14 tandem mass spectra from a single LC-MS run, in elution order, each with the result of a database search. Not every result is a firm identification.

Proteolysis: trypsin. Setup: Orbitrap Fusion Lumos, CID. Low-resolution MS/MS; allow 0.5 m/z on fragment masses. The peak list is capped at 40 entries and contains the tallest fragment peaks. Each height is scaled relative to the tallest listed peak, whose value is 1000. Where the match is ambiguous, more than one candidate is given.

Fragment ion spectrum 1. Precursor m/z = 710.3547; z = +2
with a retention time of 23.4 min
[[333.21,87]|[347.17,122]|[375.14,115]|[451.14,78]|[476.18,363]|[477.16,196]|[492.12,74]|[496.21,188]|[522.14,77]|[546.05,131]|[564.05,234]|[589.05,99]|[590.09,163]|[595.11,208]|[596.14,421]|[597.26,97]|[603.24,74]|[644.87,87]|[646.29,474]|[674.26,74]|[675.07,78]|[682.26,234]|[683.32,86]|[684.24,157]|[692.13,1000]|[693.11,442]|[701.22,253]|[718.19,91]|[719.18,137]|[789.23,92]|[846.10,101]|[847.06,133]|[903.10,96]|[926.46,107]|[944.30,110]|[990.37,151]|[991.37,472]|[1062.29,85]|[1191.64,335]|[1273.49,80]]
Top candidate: EVAESNAELEVTK with an M+1 precursor
How sure: secure, 99%
Alternatives: none in contention
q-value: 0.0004
Interpreted peaks: y3 at 347.17, y4 at 476.18, y9(2+) at 496.21, y11(2+) at 596.14, b7-17 at 684.24, y6 at 718.19, y7 at 789.23, y9 at 990.37

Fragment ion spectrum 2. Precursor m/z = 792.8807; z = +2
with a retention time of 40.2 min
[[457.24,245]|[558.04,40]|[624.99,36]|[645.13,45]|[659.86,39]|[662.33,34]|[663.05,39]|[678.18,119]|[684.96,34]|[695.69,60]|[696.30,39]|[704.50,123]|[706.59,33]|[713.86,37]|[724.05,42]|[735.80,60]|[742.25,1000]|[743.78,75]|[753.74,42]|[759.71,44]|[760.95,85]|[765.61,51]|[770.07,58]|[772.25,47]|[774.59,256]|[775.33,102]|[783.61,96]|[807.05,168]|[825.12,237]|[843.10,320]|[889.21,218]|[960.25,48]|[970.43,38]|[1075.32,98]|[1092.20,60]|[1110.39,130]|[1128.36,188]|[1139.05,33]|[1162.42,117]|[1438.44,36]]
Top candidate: ASTYSN[+0.9840]AFPSTPVNK
How sure: secure, 99%
Alternatives: none in contention
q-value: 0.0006
Interpreted peaks: y4 at 457.24, y5 at 558.04, b6 at 624.99, y6 at 645.13, y12(2+) at 663.05, b7-18 at 678.18, b7 at 696.30, y13(2+) at 713.86, y7 at 742.25, precursor-18(2+) at 783.61, b8-18 at 825.12, b8 at 843.10, y8 at 889.21, y9 at 960.25, y10 at 1075.32, b11-18 at 1110.39, b11 at 1128.36, y11 at 1162.42, b14 at 1438.44

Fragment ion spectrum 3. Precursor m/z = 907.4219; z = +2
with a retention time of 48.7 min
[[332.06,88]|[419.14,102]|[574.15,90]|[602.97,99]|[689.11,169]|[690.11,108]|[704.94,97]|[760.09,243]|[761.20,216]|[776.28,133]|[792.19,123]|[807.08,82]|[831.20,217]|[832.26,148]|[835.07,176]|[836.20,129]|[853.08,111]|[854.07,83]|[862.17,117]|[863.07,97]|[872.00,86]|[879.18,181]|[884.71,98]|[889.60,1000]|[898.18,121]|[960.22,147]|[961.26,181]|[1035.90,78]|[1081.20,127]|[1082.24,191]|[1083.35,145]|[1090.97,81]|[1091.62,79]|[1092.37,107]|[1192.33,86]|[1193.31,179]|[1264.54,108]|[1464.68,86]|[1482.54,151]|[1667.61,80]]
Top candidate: VYSEAATMEAADEIGQK with an M+1 precursor
How sure: probable, 95%
Alternatives: none in contention
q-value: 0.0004
Interpreted peaks: y3 at 332.06, y5 at 574.15, b6-18 at 602.97, y6 at 689.11, y7 at 760.09, y8 at 831.20, y8 iso1 at 832.26, b8-18 at 835.07, b8 at 853.08, y9 at 960.22, y11 at 1192.33

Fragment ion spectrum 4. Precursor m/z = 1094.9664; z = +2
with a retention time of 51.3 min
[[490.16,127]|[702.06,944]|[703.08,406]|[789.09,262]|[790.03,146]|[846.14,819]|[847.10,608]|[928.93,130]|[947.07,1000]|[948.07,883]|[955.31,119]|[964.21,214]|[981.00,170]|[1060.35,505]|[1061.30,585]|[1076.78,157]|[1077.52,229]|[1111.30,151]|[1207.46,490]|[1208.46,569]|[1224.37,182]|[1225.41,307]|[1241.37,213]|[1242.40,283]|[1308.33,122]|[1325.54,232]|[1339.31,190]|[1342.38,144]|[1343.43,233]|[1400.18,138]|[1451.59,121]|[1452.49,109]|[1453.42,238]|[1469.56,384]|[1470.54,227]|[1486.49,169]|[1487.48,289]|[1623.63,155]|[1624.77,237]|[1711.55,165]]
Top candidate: YDQASGNNMFLTGSPDDAER with an M+1 precursor
How sure: probable, 95%
Alternatives: none in contention
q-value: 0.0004
Interpreted peaks: y4 at 490.16, y6 at 702.06, y6 iso1 at 703.08, y7 at 789.09, y7 iso1 at 790.03, y8 at 846.14, y9 at 947.07, y18(2+) at 955.31, b9-17 at 964.21, b9 at 981.00, y10 at 1060.35, b10-17 at 1111.30, y11 at 1207.46, b11-17 at 1224.37, b11 at 1241.37, b12 at 1342.38, b14 at 1486.49, y15 at 1623.63

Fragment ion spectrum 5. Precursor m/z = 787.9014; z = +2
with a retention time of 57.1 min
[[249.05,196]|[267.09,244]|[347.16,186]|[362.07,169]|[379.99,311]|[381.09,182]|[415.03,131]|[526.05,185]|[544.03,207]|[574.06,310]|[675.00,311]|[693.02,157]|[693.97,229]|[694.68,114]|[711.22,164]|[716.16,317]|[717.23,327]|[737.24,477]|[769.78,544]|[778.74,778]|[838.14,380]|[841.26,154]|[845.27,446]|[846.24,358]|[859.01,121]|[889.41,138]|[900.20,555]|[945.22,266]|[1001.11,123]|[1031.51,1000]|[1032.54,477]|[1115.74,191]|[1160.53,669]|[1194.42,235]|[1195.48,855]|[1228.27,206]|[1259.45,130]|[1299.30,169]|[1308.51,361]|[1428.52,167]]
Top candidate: EHIYSVEPMEVIK with an M+1 precursor
How sure: secure, 99%
Alternatives: none in contention
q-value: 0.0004
Interpreted peaks: b2-18 at 249.05, b2 at 267.09, b3-18 at 362.07, b3 at 379.99, b4-17 at 526.05, b6-18 at 711.22, y6 at 716.16, y7 at 845.27, y9 at 1031.51, y9 iso1 at 1032.54, y10 at 1194.42

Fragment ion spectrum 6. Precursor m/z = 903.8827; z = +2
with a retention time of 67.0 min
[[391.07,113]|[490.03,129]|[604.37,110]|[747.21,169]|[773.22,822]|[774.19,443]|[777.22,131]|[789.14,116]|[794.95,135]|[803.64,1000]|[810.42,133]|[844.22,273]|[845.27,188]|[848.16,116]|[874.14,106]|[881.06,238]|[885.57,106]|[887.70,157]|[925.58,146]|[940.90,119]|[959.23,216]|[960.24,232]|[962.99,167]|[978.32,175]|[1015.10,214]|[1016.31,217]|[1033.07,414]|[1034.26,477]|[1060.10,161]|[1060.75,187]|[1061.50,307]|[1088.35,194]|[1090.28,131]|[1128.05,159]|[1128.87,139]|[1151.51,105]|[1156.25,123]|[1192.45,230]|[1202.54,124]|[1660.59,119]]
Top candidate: DASC[+125.0477]LMTDAPGEVDEK with an M+1 precursor
How sure: probable, 90%
Alternatives: none in contention
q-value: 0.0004
Interpreted peaks: y3 at 391.07, y4 at 490.03, y7 at 773.22, y7 iso1 at 774.19, y14(2+) at 810.42, y8 at 844.22, y8 iso1 at 845.27, y9 at 959.23, b9-18 at 1015.10, b9 at 1033.07, y10 at 1060.10

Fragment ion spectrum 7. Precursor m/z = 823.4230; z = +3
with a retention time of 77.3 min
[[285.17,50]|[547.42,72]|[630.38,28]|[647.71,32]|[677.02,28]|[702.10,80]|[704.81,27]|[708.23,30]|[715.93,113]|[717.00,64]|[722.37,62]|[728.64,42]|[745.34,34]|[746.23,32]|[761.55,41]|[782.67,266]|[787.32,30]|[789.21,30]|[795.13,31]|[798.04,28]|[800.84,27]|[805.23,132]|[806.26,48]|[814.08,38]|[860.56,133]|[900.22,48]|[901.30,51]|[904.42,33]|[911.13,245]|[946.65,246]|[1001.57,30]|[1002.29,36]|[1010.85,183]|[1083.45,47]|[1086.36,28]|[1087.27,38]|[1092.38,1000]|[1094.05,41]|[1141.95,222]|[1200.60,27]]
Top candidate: NAVYQATGVGVNEAPVNPHNLFR with an M+1 precursor
How sure: probable, 90%
Alternatives: none in contention
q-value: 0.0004
Interpreted peaks: b3 at 285.17, y9(2+) at 547.42, b6-17 at 630.38, y14(2+) at 782.67, b8-18 at 787.32, b8 at 805.23, b8 iso1 at 806.26, y16(2+) at 860.56, b9 at 904.42, y17(2+) at 911.13, y18(2+) at 946.65, y19-18(2+) at 1001.57, y19(2+) at 1010.85, y20(2+) at 1092.38, y21(2+) at 1141.95

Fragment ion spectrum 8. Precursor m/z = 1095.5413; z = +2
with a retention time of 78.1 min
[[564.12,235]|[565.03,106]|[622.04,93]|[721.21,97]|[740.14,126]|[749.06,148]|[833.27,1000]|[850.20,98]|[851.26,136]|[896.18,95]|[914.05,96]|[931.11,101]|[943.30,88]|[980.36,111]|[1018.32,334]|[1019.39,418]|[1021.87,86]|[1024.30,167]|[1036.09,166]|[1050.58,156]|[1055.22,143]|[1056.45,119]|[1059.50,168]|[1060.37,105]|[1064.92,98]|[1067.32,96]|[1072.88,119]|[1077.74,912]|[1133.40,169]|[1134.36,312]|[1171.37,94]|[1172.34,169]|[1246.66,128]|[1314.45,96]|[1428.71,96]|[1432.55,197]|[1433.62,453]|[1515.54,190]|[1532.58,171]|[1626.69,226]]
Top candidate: ELNSTLVGEIDPATGQPEYR with an M+1 precursor
How sure: probable, 90%
Alternatives: none in contention
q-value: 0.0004
Interpreted peaks: y4 at 564.12, y4 iso1 at 565.03, b7-17 at 740.14, y7-17 at 833.27, y7 at 850.20, b9 at 943.30, y9 at 1018.32, b10 at 1056.45, y10 at 1133.40, b11 at 1171.37, y13 at 1432.55, y15-18 at 1626.69

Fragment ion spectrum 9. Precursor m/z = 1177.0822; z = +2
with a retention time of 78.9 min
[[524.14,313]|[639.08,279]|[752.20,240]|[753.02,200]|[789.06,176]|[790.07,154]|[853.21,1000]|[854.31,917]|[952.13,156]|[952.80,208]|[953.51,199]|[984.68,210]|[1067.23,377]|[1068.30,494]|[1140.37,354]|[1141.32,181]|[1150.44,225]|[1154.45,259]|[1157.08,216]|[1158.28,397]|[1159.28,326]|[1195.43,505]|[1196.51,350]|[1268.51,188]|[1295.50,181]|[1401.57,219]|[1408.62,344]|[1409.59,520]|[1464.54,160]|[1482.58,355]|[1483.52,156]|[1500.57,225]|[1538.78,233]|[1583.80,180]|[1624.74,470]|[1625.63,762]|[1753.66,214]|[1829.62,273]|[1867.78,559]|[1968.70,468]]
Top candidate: LGTITNQSEN[+0.9840]VQDVTLDYVDK
How sure: favoured, 65%
Alternatives: LGTITN[+0.9840]QSENVQDVTLDYVDK [outside chance, 10%]; LGTITNQ[+0.9840]SENVQDVTLDYVDK [outside chance, 10%]; LGTITNQSENVQ[+0.9840]DVTLDYVDK [outside chance, 5%]
Interpreted peaks for the first candidate: y4 at 524.14, y5 at 639.08, y6 at 752.20, y7 at 853.21, y8 at 952.13, y17(2+) at 984.68, y9 at 1067.23, b11-18 at 1140.37, b11-18 iso1 at 1141.32, b11 at 1158.28, b11 iso1 at 1159.28, y10 at 1195.43, y10 iso1 at 1196.51, b12-18 at 1268.51, b13 at 1401.57, y12 at 1409.59, b14-18 at 1482.58, b14 at 1500.57, y13 at 1538.78, b15-18 at 1583.80, y14 at 1625.63, y15 at 1753.66, b17 at 1829.62, y16 at 1867.78, y17 at 1968.70

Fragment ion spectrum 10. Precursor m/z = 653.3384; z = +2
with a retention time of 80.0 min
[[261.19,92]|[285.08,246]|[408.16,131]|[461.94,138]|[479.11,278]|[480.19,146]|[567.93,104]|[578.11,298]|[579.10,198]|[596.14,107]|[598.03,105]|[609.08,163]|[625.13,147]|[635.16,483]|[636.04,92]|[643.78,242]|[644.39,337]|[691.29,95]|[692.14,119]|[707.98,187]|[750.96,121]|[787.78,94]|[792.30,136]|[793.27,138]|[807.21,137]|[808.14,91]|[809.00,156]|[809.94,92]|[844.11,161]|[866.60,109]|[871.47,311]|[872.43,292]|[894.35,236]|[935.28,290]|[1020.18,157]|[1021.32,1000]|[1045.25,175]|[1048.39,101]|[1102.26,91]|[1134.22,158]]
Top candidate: NGLC[+125.0477]TIVAFNK with an M+1 precursor
How sure: secure, 99%
Alternatives: none in contention
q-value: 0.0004
Interpreted peaks: y2 at 261.19, b3 at 285.08, y3 at 408.16, y4 at 479.11, y5 at 578.11, b5-18 at 596.14, precursor-18(2+) at 643.78, y6 at 691.29, y7 at 792.30, y8 at 1020.18

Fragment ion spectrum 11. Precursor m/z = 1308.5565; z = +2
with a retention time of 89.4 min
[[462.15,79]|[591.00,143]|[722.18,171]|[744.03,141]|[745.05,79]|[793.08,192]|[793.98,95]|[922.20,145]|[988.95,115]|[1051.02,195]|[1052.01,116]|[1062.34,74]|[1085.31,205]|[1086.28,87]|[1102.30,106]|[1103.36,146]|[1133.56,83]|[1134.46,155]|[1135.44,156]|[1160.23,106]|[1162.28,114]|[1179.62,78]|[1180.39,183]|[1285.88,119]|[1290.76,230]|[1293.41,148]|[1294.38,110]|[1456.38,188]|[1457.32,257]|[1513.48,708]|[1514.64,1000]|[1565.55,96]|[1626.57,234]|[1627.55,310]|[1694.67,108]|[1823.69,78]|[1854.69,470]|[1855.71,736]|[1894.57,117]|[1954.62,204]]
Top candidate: AAN[+0.9840]FEEVC[+125.0477]LGYNQEEAMEEASR
How sure: uncertain, 55%
Alternatives: AANFEEVC[+125.0477]LGYN[+0.9840]QEEAMEEASR [outside chance, 25%]; AANFEEVC[+125.0477]LGYNQEEAMEEASR with an M+1 precursor [outside chance, 5%]
Interpreted peaks for the first candidate: y4 at 462.15, y5 at 591.00, y6 at 722.18, b7-18 at 744.03, y7 at 793.08, y7 iso1 at 793.98, y8 at 922.20, y9 at 1051.02, y9 iso1 at 1052.01, b9-18 at 1085.31, b9 at 1103.36, b10 at 1160.23, y10-17 at 1162.28, y19(2+) at 1180.39, y11 at 1293.41, y11 iso1 at 1294.38, y12 at 1456.38, y13 at 1513.48, b13 at 1565.55, y14 at 1626.57, b14 at 1694.67, b15 at 1823.69, y15 at 1854.69, b16 at 1894.57

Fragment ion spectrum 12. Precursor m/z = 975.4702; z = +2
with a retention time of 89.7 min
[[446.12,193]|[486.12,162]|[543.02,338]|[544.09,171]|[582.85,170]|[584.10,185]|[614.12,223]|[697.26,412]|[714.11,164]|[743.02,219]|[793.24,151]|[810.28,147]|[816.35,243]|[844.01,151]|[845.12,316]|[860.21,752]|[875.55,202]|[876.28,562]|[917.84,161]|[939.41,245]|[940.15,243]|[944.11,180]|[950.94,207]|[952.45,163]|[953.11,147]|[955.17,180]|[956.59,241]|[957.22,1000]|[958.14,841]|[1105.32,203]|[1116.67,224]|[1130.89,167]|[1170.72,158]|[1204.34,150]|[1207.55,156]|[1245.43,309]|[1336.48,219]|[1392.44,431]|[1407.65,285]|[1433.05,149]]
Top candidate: EMIALFDGVETEAGPANGK with an M+1 precursor
How sure: favoured, 65%
Alternatives: none in contention
Interpreted peaks: y5 at 486.12, y6 at 543.02, y7 at 614.12, y8 at 743.02, y9 at 844.01, y17(2+) at 845.12, y10-18 at 955.17, b10 at 1105.32

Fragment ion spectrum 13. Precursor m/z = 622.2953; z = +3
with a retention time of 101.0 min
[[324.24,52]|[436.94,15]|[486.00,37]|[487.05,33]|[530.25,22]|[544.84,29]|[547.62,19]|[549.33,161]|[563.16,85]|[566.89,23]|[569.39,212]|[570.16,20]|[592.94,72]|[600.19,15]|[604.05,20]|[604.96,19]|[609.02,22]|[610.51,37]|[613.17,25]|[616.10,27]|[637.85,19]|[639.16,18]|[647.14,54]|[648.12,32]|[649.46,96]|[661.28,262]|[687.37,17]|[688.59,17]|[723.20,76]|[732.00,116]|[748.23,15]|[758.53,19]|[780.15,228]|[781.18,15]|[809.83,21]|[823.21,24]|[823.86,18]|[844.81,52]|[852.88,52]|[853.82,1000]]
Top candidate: SAFNFIHAC[+125.0477]TPIMMR with an M+1 precursor
How sure: secure, 99%
Alternatives: none in contention
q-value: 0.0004
Interpreted peaks: y5(2+) at 324.24, b5-18 at 549.33, y13(3+) at 569.39, precursor-18(3+) at 616.10, y10(2+) at 649.46, y12(2+) or b13(2+) at 780.15, y13(2+) at 853.82

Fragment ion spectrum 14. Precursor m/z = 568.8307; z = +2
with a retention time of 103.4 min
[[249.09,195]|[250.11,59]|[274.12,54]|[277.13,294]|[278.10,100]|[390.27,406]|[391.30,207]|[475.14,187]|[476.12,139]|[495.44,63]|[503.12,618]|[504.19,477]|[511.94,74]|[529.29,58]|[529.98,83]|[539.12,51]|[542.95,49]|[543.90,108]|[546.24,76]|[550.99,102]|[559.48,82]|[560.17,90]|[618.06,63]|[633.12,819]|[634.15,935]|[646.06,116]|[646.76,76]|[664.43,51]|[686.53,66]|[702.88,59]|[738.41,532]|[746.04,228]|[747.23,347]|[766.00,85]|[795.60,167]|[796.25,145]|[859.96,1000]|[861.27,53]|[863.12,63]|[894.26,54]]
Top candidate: IYLLPFDVR with an M+1 precursor
How sure: secure, 99%
Alternatives: none in contention
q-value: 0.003
Interpreted peaks: a2 at 249.09, y2 at 274.12, b2 at 277.13, b3 at 390.27, a4 at 475.14, b4 at 503.12, precursor-18(2+) at 559.48, y5 at 633.12, y6 at 746.04, b6 at 747.23